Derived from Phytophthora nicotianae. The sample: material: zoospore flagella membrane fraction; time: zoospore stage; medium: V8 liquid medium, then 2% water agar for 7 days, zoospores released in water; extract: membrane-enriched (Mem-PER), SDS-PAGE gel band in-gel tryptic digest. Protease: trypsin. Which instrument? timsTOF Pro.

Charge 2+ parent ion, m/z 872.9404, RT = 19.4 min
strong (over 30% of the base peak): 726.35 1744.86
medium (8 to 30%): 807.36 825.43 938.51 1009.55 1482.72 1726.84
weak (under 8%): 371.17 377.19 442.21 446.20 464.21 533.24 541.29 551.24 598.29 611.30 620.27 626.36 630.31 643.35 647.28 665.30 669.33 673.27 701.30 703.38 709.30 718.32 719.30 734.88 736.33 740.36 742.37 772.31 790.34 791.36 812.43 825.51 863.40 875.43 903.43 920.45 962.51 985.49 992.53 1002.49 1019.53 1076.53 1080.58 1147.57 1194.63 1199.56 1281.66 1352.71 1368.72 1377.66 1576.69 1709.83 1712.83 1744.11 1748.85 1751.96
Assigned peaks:
371.17 → y3
442.21 → y4
598.29 → y6
669.33 → y7
726.35 → y8
825.43 → y9
938.51 → y10
1009.55 → y11
1080.58 → y12
1194.63 → y13
1281.66 → y14
1482.72 → y16
377.19 → b3
464.21 → b4
551.24 → b5
665.30 → b6
736.33 → b7
807.36 → b8
920.45 → b9
1019.53 → b10
1076.53 → b11
1147.57 → b12
992.53 → y11-NH3
446.20 → b4-H2O
533.24 → b5-H2O
647.28 → b6-H2O
718.32 → b7-H2O
719.30 → b7-NH3
790.34 → b8-NH3
903.43 → b9-NH3
1002.49 → b10-NH3
1744.86 → precursor
Sequence: YVNSSNAALVGAGVAHNT (firm, 99%)
PTMs: none
Calculated monoisotopic mass: 1743.8540 Da
Precursor error: +7.0 ppm
Matched intensity: 81%
Observed mass: 1743.866 Da
Peptide ends: one end was not made by the enzyme
Residues the ladder does not order: Y1-V2, G13-V14, H16-T18